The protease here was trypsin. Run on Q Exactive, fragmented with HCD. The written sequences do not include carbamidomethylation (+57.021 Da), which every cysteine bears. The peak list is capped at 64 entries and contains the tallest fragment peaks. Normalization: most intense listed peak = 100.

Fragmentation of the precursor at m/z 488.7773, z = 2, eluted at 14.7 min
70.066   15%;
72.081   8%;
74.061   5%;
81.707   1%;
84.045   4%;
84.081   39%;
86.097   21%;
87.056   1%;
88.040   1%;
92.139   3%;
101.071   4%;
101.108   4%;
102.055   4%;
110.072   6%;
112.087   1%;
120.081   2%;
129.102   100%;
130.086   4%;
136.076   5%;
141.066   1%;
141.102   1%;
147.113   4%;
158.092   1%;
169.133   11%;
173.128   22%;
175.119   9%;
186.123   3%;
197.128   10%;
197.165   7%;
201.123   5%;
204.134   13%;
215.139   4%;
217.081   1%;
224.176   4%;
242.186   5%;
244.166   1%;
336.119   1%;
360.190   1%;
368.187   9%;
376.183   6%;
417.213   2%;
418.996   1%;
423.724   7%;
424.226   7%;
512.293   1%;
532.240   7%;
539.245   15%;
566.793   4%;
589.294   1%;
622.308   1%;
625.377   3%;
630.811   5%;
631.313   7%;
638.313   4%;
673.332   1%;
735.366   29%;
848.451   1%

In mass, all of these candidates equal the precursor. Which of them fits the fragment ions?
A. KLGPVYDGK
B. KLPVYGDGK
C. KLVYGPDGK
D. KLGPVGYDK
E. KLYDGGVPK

B, that is, KLPVYGDGK. Compare the matched b and y ions: 6 for A, 9 for B, 6 for C, 5 for D and 6 for E.

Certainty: 0.99
Fragment matches: 129.10 = y_1-H2O+ | 84.08 = Imm-K-NH3 | 735.37 = y_7+ | 86.10 = Imm-L/I | 70.07 = Imm-P | 539.25 = y_5+ | 204.13 = y_2+ | 368.19 = y_7++ | 72.08 = Imm-V | 532.24 = PVYGD internal | 376.18 = y_4+ | 136.08 = Imm-Y | 242.19 = b_2+ | 101.11 = a_1+ | 224.18 = b_2-H2O+ | 130.09 = y_1-NH3+ | 638.31 = y_6+ | 147.11 = y_1+ | 186.12 = y_2-H2O+ | 417.21 = PVYG internal | 848.45 = y_8+ | 360.19 = PVY internal | 336.12 = YGD internal | 88.04 = Imm-D